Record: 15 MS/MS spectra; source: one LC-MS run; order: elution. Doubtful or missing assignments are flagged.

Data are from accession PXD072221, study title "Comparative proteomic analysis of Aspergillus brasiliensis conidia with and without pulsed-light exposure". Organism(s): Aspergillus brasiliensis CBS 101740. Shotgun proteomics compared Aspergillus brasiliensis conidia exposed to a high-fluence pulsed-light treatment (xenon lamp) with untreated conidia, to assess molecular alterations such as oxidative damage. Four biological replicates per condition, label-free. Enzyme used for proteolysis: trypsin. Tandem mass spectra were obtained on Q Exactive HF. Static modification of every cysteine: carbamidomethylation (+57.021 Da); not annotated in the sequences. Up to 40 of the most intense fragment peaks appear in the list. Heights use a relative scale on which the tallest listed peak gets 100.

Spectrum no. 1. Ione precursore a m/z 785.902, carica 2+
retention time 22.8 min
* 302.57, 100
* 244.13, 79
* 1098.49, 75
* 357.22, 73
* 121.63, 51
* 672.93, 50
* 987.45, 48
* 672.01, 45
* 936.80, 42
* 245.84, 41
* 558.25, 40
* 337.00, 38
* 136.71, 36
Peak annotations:
987.45  y9
244.13  b3 +TAA
357.22  b4 +L
1098.49  y10-NH3
Possible sequences:
  TAALVQGAQDQGHFK: low, 60%
Observed mass: 1569.789 Da

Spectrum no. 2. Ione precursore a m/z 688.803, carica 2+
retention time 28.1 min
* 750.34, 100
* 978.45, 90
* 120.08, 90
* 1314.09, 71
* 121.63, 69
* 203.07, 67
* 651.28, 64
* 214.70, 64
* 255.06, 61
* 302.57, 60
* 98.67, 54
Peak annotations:
651.28  y6
750.34  y7 +V
978.45  y9 +EV
Possible sequences:
  DGPEEVVDAM(ox)GNK: high, 90%
Mods: oxidation on M10 | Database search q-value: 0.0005 | Protein match: ABC transporter domain-containing protein (ASPBRDRAFT_29354, A0A1L9UKX1) | Protein's organism: Aspergillus brasiliensis | Observed mass: 1375.591 Da

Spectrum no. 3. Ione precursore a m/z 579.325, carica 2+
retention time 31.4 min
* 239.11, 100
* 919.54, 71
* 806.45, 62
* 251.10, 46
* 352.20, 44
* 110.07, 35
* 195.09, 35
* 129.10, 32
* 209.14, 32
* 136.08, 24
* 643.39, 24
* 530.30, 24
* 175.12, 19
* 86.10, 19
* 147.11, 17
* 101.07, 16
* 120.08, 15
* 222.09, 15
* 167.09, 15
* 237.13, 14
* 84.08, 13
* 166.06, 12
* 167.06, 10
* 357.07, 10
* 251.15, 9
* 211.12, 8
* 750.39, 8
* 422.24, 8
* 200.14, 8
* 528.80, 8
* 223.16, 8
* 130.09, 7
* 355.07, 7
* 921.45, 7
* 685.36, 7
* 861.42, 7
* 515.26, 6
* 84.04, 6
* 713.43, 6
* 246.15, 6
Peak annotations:
175.12  y1 +R
530.30  y5
643.39  y6 +I
806.45  y7 +Y
919.54  y8 +L
528.80  y9++ +H
239.11  b2 +TH
352.20  b3 +L
515.26  b4 +Y
685.36  b6 +IG
211.12  a2
223.16  internal-HL-CO
251.15  internal-HL
84.04  Imm-Q-NH3
86.10  Imm-L/I
101.07  Imm-Q
110.07  Imm-H
136.08  Imm-Y
Possible sequences:
  THLYIGIGQR: very high, 99%
Mods: none | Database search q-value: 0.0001 | Protein match: Multicopper oxidase (ASPBRDRAFT_197903, A0A1L9UEW8) | Protein's organism: Aspergillus brasiliensis | Observed mass: 1156.635 Da

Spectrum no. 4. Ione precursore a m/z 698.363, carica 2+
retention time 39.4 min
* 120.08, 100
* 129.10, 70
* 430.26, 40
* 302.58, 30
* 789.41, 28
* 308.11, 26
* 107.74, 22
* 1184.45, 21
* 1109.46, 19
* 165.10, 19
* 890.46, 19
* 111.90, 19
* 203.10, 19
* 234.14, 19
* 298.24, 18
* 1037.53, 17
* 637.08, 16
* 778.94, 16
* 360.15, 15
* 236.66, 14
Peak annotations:
234.14  y2 +SK
430.26  y4 +PV
789.41  y7 +PFD
890.46  y8 +T
1037.53  y9 +F
129.10  y1-H2O
203.10  a2
360.15  internal-PFD
120.08  Imm-F
Possible sequences:
  TEKFTPFDPVSK: high, 90%
Mods: none | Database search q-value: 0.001 | Protein match: Plasma membrane ATPase (ASPBRDRAFT_131155, A0A1L9UCL1) | Protein's organism: Aspergillus brasiliensis | Observed mass: 1394.711 Da

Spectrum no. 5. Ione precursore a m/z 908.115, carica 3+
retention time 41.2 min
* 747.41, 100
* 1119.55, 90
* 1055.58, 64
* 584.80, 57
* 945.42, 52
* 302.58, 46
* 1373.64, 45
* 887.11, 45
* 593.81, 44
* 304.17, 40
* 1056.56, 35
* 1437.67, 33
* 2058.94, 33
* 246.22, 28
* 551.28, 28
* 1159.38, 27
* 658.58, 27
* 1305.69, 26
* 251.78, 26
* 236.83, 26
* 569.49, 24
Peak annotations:
551.28  y4
747.41  y6 +PV
1119.55  y9 +PM(ox)Q
1437.67  y12 +GTC
304.17  b2 +FR
945.42  b8
593.81  b10++ +KL
584.80  b10-H2O++
Possible sequences:
  FRPCAPTDKLVGTCPM(ox)QPVYNVR: high, 90%
Mods: oxidation on M16 | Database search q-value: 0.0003 | Protein match: Catalase core domain-containing protein (ASPBRDRAFT_208500, A0A1L9UDN4) | Protein's organism: Aspergillus brasiliensis | Observed mass: 2721.323 Da

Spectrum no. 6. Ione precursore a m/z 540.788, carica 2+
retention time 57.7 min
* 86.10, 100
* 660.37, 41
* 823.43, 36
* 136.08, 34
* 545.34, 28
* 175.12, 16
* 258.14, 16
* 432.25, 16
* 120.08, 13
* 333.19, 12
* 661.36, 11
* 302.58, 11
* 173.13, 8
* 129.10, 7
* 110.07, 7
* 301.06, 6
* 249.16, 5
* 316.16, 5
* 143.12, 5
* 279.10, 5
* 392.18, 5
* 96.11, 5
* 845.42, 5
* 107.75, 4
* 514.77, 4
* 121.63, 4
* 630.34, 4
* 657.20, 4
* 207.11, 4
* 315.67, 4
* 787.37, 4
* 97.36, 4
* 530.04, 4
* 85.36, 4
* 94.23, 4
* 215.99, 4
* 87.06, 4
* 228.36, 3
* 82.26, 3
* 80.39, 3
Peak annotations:
175.12  y1 +R
333.19  y3 +SA
432.25  y4 +V
545.34  y5 +L
660.37  y6 +D
823.43  y7 +Y
258.14  b3 +SGL
316.16  y3-NH3
279.10  internal-YD
392.18  internal-LYD
86.10  Imm-L/I
136.08  Imm-Y
Possible sequences:
  SGLYDLVSAR: very high, 99%
Mods: none | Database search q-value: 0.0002 | Protein match: leucine--tRNA ligase (ASPBRDRAFT_120956, A0A1L9UNT7) | Protein's organism: Aspergillus brasiliensis | Observed mass: 1079.561 Da

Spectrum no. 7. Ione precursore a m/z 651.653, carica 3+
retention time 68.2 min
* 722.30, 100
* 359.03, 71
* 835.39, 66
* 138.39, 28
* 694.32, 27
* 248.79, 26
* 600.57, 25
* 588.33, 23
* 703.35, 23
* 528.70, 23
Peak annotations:
588.33  y4
703.35  y5 +D
722.30  b7
835.39  b8 +L
Possible sequences:
  (pyro)-QTTDHGVLISNTDNWLR: high, 90%
Mods: cyclisation to pyroglutamate on the N-terminus | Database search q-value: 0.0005 | Protein match: Catalase (ASPBRDRAFT_130627, A0A1L9UD77) | Protein's organism: Aspergillus brasiliensis | Observed mass: 1951.937 Da

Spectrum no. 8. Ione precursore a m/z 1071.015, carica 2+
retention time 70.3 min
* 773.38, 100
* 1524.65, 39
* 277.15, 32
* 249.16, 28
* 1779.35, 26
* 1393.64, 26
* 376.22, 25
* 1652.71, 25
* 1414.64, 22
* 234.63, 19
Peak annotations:
773.38  y7
1524.65  y13
1652.71  y14 +Q
277.15  b2 +YL
376.22  b3 +V
249.16  a2
Possible sequences:
  YLVLQMDENYVPAAEETR: high, 90%
Mods: none | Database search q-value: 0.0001 | Protein match: MGS-like domain-containing protein (ASPBRDRAFT_44222, A0A1L9UI06) | Protein's organism: Aspergillus brasiliensis | Observed mass: 2140.015 Da

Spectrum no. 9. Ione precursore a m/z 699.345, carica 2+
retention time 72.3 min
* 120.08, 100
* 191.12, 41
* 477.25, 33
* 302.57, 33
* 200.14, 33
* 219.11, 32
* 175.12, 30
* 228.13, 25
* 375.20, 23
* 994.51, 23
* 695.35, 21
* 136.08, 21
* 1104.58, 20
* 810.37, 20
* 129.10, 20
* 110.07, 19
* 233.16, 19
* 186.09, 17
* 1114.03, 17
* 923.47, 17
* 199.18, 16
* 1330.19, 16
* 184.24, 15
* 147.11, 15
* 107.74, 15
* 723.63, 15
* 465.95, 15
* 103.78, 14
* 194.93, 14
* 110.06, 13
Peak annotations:
147.11  y1 +K
477.25  y4 +WGS
695.35  y6 +FA
810.37  y7 +D
923.47  y8 +L
994.51  y9 +A
219.11  b2 +AF
129.10  y1-H2O
191.12  a2
186.09  internal-GQ
120.08  Imm-F
Possible sequences:
  AFGQALDFAWGSK: very high, 99%
Mods: none | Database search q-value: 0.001 | Protein match: Coatomer subunit beta' (ASPBRDRAFT_51863, A0A1L9UWZ5) | Protein's organism: Aspergillus brasiliensis | Observed mass: 1396.675 Da

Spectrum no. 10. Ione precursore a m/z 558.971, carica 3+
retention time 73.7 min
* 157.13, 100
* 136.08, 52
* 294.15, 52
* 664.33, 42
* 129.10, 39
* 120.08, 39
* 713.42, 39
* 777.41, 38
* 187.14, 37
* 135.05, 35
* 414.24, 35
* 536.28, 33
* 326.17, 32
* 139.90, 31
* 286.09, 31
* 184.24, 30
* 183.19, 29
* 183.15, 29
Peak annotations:
294.15  y2 +M(ox)K
536.28  y4 +EI
664.33  y5 +Q
777.41  y6 +L
414.24  b4
129.10  y1-H2O
713.42  y6-CH4SO
157.13  a2
Possible sequences:
  AIQTIELELQEIM(ox)K: high, 90%
Mods: oxidation on M13 | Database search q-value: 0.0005 | Protein match: glutamine--fructose-6-phosphate transaminase (isomerizing) (ASPBRDRAFT_208488, A0A1L9UGQ4) | Protein's organism: Aspergillus brasiliensis | Observed mass: 1673.891 Da

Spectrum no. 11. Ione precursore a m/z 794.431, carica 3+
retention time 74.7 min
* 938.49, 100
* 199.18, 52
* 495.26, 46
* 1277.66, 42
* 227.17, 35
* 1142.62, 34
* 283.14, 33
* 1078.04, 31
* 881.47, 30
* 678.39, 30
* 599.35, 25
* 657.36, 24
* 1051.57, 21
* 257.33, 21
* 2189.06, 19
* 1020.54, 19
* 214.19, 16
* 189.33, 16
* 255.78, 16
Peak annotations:
495.26  y4
881.47  y8
938.49  y9 +G
1051.57  y10 +I
1078.04  y20++
227.17  b2 +IL
599.35  b5 +ESR
1142.62  b10
678.39  b6-H2O
199.18  a2
Possible sequences:
  ILESRPLFEGTSIGSSIVSNFK: high, 90%
Mods: none | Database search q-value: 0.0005 | Protein match: Nudix hydrolase domain-containing protein (ASPBRDRAFT_117170, A0A1L9UY41) | Protein's organism: Aspergillus brasiliensis | Observed mass: 2380.271 Da

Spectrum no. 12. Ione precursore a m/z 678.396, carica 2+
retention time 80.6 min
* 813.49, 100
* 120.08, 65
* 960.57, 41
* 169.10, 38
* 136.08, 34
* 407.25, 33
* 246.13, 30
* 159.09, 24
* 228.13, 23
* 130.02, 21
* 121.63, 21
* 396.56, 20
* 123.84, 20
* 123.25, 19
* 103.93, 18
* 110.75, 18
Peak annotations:
813.49  y7
407.25  y7++
960.57  y8 +F
228.13  b2 +LN
169.10  internal-PA
120.08  Imm-F
Possible sequences:
  LNPAFPPLFLAR: high, 90%
Mods: none | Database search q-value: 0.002 | Protein match: Uncharacterized protein (ASPBRDRAFT_184688, A0A1L9UAT3) | Protein's organism: Aspergillus brasiliensis | Observed mass: 1354.777 Da

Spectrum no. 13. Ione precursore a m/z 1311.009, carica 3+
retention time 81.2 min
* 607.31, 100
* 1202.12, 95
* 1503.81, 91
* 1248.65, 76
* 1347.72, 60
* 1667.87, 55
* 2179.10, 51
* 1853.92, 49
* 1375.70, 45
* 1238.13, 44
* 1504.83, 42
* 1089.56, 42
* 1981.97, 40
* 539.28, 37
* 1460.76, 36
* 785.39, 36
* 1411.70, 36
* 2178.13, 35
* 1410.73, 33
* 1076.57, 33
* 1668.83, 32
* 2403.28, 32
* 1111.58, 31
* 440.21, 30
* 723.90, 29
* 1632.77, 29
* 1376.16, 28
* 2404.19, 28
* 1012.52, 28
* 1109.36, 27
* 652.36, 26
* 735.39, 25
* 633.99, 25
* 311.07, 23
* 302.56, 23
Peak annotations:
607.31  y5
735.39  y6 +K
1076.57  y10
1248.65  y12 +TA
1347.72  y13 +V
723.90  y14++ +V
1503.81  y15 +G
1981.97  y18 +EWY
2178.13  y20 +PV
1089.56  y20++
1202.12  y22++ +PQ
1410.73  y27++
785.39  b8
1012.52  b10 +VQ
1111.58  b11 +V
440.21  b5-H2O
539.28  b6-H2O
652.36  b7-H2O
Possible sequences:
  EALGSVLDVQVATSSAPQPVEWYGVVTAGGVQKPESFK: high, 90%
Mods: none | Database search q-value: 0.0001 | Protein match: Catalase (ASPBRDRAFT_130627, A0A1L9UD77) | Protein's organism: Aspergillus brasiliensis | Observed mass: 3930.005 Da

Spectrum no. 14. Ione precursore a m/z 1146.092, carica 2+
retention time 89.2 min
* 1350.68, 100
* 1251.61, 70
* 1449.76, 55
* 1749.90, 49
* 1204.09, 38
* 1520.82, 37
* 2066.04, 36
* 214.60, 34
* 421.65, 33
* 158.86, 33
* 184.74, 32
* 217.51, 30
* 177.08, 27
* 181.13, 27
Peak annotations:
1251.61  y11
1350.68  y12 +V
1449.76  y13 +V
1520.82  y14 +A
1749.90  y17 +GAT
Possible sequences:
  ELADLGATAVVTEAELLSGEFR: low, 60%
Observed mass: 2290.169 Da

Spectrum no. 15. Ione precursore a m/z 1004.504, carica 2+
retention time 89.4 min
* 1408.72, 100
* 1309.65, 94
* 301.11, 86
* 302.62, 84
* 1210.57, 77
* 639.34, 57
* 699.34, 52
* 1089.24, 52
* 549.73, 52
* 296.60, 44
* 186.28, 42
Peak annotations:
639.34  y5
1210.57  y10
1309.65  y11 +V
1408.72  y12 +V
301.11  b3 +ADN
699.34  b6 +LWV
Possible sequences:
  ADNLWVVIDEDVYDLTK: high, 90%
Mods: none | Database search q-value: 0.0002 | Protein match: Cytochrome b5 heme-binding domain-containing protein (ASPBRDRAFT_126574, A0A1L9UHI3) | Protein's organism: Aspergillus brasiliensis | Observed mass: 2006.993 Da